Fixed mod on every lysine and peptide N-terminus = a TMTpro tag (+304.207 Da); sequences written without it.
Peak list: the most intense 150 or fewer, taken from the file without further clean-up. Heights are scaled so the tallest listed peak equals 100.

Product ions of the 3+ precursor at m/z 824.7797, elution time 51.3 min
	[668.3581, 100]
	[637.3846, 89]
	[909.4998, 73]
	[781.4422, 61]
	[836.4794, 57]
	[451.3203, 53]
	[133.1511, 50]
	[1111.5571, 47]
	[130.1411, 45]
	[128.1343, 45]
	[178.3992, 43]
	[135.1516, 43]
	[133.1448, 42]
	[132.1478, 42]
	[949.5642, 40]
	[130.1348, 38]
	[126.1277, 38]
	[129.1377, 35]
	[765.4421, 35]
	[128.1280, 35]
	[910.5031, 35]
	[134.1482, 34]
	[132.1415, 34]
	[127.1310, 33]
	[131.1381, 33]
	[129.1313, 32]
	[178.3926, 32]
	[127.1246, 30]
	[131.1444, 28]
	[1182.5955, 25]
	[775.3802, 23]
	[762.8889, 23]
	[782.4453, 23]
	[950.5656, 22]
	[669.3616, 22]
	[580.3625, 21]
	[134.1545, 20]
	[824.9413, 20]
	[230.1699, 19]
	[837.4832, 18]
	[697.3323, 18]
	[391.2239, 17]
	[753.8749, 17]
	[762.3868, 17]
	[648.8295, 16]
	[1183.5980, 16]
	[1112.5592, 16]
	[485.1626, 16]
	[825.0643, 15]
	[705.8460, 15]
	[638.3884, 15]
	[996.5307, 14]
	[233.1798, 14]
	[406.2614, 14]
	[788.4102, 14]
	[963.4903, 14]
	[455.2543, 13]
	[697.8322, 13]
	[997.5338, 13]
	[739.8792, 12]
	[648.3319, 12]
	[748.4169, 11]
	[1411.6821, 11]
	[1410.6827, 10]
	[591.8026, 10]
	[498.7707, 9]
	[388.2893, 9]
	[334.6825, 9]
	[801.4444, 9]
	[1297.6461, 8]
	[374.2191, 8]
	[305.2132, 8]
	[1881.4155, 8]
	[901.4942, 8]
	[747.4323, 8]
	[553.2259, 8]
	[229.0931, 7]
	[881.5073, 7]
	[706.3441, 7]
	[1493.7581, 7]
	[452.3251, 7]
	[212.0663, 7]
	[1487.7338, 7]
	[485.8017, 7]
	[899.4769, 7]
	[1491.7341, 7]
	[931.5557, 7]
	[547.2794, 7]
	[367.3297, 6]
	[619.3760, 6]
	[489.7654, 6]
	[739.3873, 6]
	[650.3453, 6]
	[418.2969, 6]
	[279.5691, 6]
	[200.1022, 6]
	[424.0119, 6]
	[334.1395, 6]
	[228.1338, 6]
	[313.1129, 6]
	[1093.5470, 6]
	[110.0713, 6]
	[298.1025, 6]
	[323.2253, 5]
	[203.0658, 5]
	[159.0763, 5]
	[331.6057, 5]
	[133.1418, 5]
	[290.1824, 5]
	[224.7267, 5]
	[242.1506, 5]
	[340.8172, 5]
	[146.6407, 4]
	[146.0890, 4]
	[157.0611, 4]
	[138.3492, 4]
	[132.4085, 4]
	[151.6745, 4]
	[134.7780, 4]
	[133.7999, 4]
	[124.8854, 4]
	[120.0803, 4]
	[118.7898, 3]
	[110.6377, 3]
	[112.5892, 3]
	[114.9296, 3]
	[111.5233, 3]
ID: TFDLQSDANNILAQGEK, 99%
PTMs: only the fixed ones | Mass error: +0.8 ppm | Matched intensity: 71% | Cleavages seen: 14 of 16 | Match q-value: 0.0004 | Species: Saccharomyces cerevisiae | Stretches of unproven order: F2-D3
Ion assignments: 120.0803 immonium F, 126.1277 reporter, 127.1246 reporter, 127.1310 reporter, 128.1280 reporter, 128.1343 reporter, 129.1313 reporter, 129.1377 reporter, 130.1348 reporter, 130.1411 reporter, 131.1381 reporter, 131.1444 reporter, 132.1415 reporter, 132.1478 reporter, 133.1418 reporter, 133.1448 reporter, 133.1511 reporter, 134.1482 reporter, 134.1545 reporter, 135.1516 reporter, 200.1022 internal-AQ, 203.0658 internal-SD, 228.1338 internal-NI, 229.0931 internal-NN, 242.1506 internal-LQ, 305.2132 intact tag, 374.2191 y4-H2O++, 406.2614 b1, 451.3203 y1, 452.3251 y1 isotope, 580.3625 y2, 619.3760 y3-H2O, 637.3846 y3, 638.3884 y3 isotope, 650.3453 b3-H2O, 668.3581 b3, 669.3616 b3 isotope, 747.4323 y4-H2O, 748.4169 y4-NH3, 765.4421 y4, 781.4422 b4, 782.4453 b4 isotope, 836.4794 y5, 837.4832 y5 isotope, 881.5073 a5, 909.4998 b5, 910.5031 b5 isotope, 931.5557 y6-H2O, 949.5642 y6, 950.5656 y6 isotope, 996.5307 b6, 997.5338 b6 isotope, 1093.5470 b7-H2O, 1111.5571 b7, 1112.5592 b7 isotope, 1182.5955 b8, 1183.5980 b8 isotope, 1410.6827 b10, 1411.6821 b10 isotope

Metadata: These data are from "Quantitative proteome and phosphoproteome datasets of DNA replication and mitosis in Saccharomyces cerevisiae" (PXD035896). The sample under study is from Saccharomyces cerevisiae. Recorded for this sample: strain: W303; material: cells; genotype: wild type; medium: YEPD (yeast extract, peptone, glucose); method: TMT isobaric labelling. Peptides were generated by digestion with trypsin. The peptide ions were fragmented by HCD.